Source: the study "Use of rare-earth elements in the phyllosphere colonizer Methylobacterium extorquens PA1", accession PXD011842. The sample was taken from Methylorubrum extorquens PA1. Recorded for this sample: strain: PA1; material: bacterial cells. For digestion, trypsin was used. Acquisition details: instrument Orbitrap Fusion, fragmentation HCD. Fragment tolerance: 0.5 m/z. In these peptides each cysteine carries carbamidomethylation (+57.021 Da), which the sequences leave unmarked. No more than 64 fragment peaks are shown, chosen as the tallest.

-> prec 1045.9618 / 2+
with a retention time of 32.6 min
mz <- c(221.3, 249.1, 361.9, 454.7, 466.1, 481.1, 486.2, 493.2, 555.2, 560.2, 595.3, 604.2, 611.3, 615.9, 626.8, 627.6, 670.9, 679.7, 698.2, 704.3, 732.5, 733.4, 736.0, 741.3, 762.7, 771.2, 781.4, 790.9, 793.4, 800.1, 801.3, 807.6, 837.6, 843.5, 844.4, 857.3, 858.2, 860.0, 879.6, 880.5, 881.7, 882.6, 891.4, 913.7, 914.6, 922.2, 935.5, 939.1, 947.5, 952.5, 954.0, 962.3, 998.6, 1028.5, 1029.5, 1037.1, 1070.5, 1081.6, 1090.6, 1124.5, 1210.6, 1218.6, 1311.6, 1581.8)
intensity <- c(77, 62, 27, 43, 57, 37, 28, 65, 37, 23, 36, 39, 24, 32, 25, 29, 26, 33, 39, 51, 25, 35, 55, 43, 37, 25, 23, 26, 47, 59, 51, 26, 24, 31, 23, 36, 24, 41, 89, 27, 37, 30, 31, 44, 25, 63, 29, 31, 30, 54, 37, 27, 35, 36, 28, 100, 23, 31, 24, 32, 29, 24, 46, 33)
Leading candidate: TFEDEGTTEEASQAEYRK (very strong)
Mods: none
Molecular formula: C87H131N23O37
Precursor mass error: +0.7 ppm
Taxon: Methylorubrum extorquens
Neutral mass: 2089.909 Da
Fragment annotation: 466.1 y3+, 595.3 y4+, 952.5 y8+, 1081.6 y9+, 1210.6 y10+, 1311.6 y11+, 800.1 y14++, 857.3 y15++, 922.2 y16++, 249.1 b2+, 493.2 b4+, 935.5 y8-NH3+, 790.9 y14-H2O++, 604.2 b5-H2O+, 221.3 a2+, 1037.1 prec-H2O++